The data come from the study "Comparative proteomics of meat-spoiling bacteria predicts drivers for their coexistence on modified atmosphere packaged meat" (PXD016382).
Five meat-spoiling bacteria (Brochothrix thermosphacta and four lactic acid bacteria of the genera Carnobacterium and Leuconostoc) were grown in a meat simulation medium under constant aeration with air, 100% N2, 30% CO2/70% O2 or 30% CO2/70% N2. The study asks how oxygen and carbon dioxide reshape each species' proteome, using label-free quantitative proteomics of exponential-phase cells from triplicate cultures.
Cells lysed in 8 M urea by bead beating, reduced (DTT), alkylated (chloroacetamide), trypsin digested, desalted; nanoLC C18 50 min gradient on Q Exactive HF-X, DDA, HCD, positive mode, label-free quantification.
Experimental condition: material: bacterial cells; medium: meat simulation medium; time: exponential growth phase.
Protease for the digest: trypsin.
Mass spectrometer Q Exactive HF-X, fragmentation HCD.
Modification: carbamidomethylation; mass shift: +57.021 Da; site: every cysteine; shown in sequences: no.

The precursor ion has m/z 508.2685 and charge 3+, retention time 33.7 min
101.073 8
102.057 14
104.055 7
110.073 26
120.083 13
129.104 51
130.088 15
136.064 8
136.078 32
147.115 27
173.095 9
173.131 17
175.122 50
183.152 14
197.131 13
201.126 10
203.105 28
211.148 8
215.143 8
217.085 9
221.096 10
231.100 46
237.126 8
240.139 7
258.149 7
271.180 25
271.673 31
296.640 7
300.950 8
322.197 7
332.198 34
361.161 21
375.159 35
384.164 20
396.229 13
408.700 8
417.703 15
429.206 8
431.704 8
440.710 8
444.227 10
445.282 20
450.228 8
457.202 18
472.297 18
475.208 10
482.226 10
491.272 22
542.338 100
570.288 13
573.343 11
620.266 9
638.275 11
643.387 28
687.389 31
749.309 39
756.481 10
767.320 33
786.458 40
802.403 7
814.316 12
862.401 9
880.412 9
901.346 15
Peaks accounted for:
| m/z | ion |
|---|---|
| 101.073 | imm. Q |
| 102.057 | a(1) |
| 110.073 | imm. H |
| 129.104 | y(1)-H2O |
| 130.088 | y(1)-NH3 |
| 136.078 | imm. Y |
| 147.115 | y(1) |
| 173.095 | a(2) |
| 183.152 | internal-PL-CO |
| 197.131 | internal-IT-H2O |
| 211.148 | internal-PL |
| 215.143 | internal-IT |
| 258.149 | y(2)-NH3 |
| 271.673 | y(5)^2 |
| 322.197 | y(6)^2 |
| 332.198 | y(3) |
| 375.159 | b(6)-H2O^2 |
| 384.164 | b(6)^2 |
| 396.229 | internal-PLGQ |
| 431.704 | b(7)-H2O^2 |
| 440.710 | b(7)^2 |
| 445.282 | y(4) |
| 457.202 | b(4)-H2O |
| 475.208 | b(4) |
| 482.226 | b(8)-H2O^2 |
| 542.338 | y(5) |
| 620.266 | b(5)-H2O |
| 638.275 | b(5) |
| 643.387 | y(6) |
| 749.309 | b(6)-H2O |
| 756.481 | y(7) |
| 767.320 | b(6) |
| 862.401 | b(7)-H2O |
| 880.412 | b(7) |
ID: EAHHYEITPLGQK (0.99)
Calculated mass: 1521.7576 Da
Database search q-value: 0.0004
Observed mass: 1521.784 Da
Stretches of unproven order: E1-H4, G11-Q12